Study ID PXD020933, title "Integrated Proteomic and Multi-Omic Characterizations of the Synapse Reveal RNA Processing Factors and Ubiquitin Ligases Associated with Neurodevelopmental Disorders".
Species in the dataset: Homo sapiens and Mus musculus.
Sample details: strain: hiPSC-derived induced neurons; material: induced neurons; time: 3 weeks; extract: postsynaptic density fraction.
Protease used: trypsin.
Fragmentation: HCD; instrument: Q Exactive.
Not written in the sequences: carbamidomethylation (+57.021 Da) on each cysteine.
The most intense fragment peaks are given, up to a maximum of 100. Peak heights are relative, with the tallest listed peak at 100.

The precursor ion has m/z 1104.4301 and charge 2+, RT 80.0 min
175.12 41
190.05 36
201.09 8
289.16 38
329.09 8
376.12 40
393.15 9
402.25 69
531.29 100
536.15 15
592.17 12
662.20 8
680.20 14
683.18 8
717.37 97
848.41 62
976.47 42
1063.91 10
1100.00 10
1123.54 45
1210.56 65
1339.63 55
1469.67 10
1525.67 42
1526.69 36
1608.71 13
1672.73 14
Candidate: [+42.0106]-M[+15.9949]EGCM[+15.9949]GEESFQMWELNR (confidence 99%)
PTMs: acetylation on the N-terminus, oxidation on M1 and oxidation on M5
Elemental formula: C90H134N24O33S4
Bonds covered: 13 of 16
Protein's organism: Homo sapiens
Measured neutral mass: 2206.846 Da
Residues the ladder does not order: E2-G3, G6-E8
Identified fragments: [(175.12, "y1"), (190.05, "b1"), (289.16, "y2"), (376.12, "b3"), (402.25, "y3"), (531.29, "y4"), (536.15, "b4"), (683.18, "b5"), (717.37, "y5"), (848.41, "y6"), (976.47, "y7"), (1123.54, "y8"), (1210.56, "y9"), (1525.67, "y12"), (1608.71, "y13-CH4SO")]